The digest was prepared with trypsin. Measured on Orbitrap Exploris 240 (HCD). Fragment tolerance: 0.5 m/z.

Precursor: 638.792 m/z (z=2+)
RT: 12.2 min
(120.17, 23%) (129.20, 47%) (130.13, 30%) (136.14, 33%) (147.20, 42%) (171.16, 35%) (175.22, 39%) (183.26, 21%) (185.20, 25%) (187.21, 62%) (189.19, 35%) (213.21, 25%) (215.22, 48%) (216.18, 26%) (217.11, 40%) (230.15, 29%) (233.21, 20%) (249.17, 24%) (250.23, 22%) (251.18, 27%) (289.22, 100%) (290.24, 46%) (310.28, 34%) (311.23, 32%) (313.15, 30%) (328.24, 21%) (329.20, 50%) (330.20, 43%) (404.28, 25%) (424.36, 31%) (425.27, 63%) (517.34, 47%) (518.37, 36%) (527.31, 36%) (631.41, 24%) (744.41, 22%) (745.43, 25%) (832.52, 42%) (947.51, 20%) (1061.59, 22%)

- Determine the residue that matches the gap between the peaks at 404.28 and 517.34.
  The difference is 113.06, which corresponds to leucine or isoleucine (L/I), residue mass 113.08.

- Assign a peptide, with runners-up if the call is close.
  {"TDNDSNILDNR": "near certain"}

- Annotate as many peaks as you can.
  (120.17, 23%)[unassigned] (129.20, 47%)[unassigned] (130.13, 30%)[unassigned] (136.14, 33%)[unassigned] (147.20, 42%)[unassigned] (171.16, 35%)[unassigned] (175.22, 39%)[y1] (183.26, 21%)[unassigned] (185.20, 25%)[unassigned] (187.21, 62%)[unassigned] (189.19, 35%)[a2] (213.21, 25%)[unassigned] (215.22, 48%)[unassigned] (216.18, 26%)[unassigned] (217.11, 40%)[b2] (230.15, 29%)[unassigned] (233.21, 20%)[unassigned] (249.17, 24%)[unassigned] (250.23, 22%)[unassigned] (251.18, 27%)[unassigned] (289.22, 100%)[y2] (290.24, 46%)[unassigned] (310.28, 34%)[unassigned] (311.23, 32%)[unassigned] (313.15, 30%)[b3-H2O] (328.24, 21%)[unassigned] (329.20, 50%)[unassigned] (330.20, 43%)[unassigned] (404.28, 25%)[y3] (424.36, 31%)[unassigned] (425.27, 63%)[unassigned] (517.34, 47%)[y4] (518.37, 36%)[unassigned] (527.31, 36%)[unassigned] (631.41, 24%)[unassigned] (744.41, 22%)[y6] (745.43, 25%)[unassigned] (832.52, 42%)[unassigned] (947.51, 20%)[unassigned] (1061.59, 22%)[unassigned]